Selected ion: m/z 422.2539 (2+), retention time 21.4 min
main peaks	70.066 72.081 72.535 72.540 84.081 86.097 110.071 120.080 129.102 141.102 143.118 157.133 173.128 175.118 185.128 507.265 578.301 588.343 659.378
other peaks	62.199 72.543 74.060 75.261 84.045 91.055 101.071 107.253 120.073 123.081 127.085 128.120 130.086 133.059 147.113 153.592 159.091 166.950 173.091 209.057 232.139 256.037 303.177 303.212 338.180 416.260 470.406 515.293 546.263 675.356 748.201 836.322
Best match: AIATALQR (0.98)
Formula: C36H66N12O11 | Error: -4.9 ppm | Intensity explained: 35% | Cleavages seen: 5 of 7 | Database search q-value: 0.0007 | Measured neutral mass: 842.493 Da | Order not fixed by the main ion series: A1-I2, T4-A5
Matched peaks:
157.133,a2+
86.097,immonium L/I
175.118,y1+
659.378,y6+
185.128,b2+
588.343,y5+
416.260,y3+
74.060,immonium T
101.071,immonium Q
303.177,y2+
84.045,immonium Q-NH3

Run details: The analysed material came from Nitrospira moscoviensis. Conditions of this sample: run type: fraction series; strain: M-1; genome: NZ_CP011801.1; material: cells; medium: NOB mineral salts medium with nitrite; setting: membrane bioreactor, steady state; extract: soluble protein fraction, high pH reversed-phase fractionated; fraction: high pH fraction 4. The peptides result from digestion with trypsin. Recorded on Q Exactive.